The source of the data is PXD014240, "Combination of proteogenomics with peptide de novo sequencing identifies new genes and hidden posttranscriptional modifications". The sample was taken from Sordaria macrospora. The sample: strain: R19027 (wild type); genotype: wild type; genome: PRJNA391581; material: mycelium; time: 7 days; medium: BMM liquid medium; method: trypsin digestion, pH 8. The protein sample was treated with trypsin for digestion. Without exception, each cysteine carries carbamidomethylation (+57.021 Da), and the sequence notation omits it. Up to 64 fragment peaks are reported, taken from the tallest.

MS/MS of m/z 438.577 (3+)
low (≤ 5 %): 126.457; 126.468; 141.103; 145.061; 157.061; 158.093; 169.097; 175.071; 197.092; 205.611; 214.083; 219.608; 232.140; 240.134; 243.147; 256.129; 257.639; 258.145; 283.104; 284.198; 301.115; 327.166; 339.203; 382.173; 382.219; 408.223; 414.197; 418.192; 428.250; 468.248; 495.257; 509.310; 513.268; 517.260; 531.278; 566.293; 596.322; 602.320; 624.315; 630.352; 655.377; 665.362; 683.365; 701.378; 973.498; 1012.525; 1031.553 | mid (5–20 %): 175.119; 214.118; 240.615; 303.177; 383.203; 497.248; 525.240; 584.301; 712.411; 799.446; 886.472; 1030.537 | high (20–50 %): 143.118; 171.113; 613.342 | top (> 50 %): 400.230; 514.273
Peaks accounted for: 175.119 [y1 +R]; 232.140 [y2 +G]; 303.177 [y3 +A]; 400.230 [y4 +P]; 514.273 [y5 +N]; 257.639 [y5(2+)]; 613.342 [y6 +V]; 712.411 [y7 +V]; 799.446 [y8 +S]; 886.472 [y9 +S]; 973.498 [y10 +S]; 1030.537 [y11 +G]; 171.113 [b2 +AV]; 284.198 [b3 +I]; 428.250 [b5 +GS]; 602.320 [b7 +SS]; 701.378 [b8 +V]; 158.093 [y1-NH3]; 382.219 [y4-H2O]; 383.203 [y4-NH3]; 497.248 [y5-NH3]; 1012.525 [y11-H2O]; 584.301 [b7-H2O]; 683.365 [b8-H2O]; 143.118 [a2]; 141.103 [int(PA-CO)]; 145.061 [int(GS)]; 157.061 [int(SS-H2O)]; 169.097 [int(PA)]; 175.071 [int(SS)]; 214.118 [int(VN)]; 240.134 [int(IGS-H2O)]; 258.145 [int(IGS)]
Call: AVIGSSSVVNPAGR [99%]
Mods: none
Matched intensity: 83%
Backbone bonds with an ion: 12 of 13
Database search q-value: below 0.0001
Organism: Sordaria macrospora
Observed mass: 1312.709 Da